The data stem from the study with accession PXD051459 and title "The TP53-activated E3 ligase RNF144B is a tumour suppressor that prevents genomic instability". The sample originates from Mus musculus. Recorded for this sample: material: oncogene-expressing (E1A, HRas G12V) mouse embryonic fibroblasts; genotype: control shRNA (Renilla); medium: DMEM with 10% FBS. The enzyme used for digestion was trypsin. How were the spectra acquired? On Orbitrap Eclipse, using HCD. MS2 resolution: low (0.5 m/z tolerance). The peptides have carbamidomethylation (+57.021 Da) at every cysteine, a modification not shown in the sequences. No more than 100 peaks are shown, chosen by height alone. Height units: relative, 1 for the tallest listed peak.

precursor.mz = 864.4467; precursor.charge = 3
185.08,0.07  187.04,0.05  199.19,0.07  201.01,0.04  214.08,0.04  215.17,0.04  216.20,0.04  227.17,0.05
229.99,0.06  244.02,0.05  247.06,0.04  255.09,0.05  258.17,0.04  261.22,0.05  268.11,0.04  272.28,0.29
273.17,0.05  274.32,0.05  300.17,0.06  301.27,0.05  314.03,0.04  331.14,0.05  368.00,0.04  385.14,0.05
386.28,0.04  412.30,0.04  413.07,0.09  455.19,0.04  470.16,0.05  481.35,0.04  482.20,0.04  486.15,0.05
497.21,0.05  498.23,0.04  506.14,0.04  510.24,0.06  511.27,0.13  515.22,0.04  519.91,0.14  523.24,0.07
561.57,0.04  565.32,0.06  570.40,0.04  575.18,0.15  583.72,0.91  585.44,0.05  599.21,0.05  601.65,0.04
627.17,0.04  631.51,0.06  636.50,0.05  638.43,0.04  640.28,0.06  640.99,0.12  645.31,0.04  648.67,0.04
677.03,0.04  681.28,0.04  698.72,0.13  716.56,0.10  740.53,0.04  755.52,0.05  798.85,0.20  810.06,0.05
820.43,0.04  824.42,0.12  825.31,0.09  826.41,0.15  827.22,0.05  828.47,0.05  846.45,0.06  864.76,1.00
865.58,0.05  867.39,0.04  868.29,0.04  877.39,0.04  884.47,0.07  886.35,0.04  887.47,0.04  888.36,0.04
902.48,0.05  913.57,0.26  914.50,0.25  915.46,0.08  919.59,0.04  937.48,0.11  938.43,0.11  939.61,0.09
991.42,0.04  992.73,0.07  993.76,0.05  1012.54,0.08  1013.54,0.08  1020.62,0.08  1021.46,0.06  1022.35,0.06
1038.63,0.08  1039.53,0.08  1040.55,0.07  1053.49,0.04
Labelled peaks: 272.28 -> y2, 413.07 -> b7²⁺, 481.35 -> b4, 519.91 -> b9²⁺, 583.72 -> y5, 640.99 -> b11²⁺, 698.72 -> y6, 824.42 -> b7, 826.41 -> y7, 827.22 -> y7+i, 913.57 -> y8, 937.48 -> b8, 1012.54 -> y9, 1020.62 -> b9-H2O, 1021.46 -> b9-H2O+i, 1038.63 -> b9
Best match: ITHEVDELTQ[Deamidated]IIADVSQDPTLPR
Match probability: 40%
Alternative assignments: ITHEVDELTQIIADVSQ[Deamidated]DPTLPR [30%]; ITHEVDELTQIIADVSQDPTLPR with an M+1 precursor [20%]
Source protein: DNA-directed RNA polymerase II subunit RPB9 (Polr2i, P60898) | Species: Mus musculus | Precursor neutral mass: 2590.318 Da